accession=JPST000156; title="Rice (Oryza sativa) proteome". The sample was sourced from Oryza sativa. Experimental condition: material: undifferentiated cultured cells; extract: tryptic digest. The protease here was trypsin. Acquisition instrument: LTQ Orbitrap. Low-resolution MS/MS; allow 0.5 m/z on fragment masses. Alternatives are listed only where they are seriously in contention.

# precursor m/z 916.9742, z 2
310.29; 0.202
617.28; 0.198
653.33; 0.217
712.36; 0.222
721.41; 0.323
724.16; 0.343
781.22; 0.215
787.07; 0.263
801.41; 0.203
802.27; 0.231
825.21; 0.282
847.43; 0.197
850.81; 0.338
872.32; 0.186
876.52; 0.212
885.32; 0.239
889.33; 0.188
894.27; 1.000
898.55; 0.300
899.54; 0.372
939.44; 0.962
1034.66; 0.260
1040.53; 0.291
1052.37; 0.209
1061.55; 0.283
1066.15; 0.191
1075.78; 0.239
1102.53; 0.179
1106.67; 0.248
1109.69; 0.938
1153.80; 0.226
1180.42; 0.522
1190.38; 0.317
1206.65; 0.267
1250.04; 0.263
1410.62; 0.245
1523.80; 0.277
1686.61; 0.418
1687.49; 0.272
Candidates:
1) GLYGYVAGLGDSGSILYK (0.99)
Modified residues: none
Calculated monoisotopic mass: 1831.9356 Da
Precursor mass error: -1.0 ppm
Bond coverage: 8 of 17
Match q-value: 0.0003
Measured neutral mass: 1831.934 Da
Labelled peaks: 310.29 is y(2) | 653.33 is b(6) | 724.16 is b(7) | 781.22 is b(8) | 876.52 is b(9)-H2O | 894.27 is b(9) | 939.44 is y(9) | 1052.37 is y(10) | 1066.15 is b(11) | 1109.69 is y(11) | 1180.42 is y(12) | 1410.62 is b(15) | 1523.80 is b(16) | 1686.61 is b(17) | 1687.49 is b(17) isotope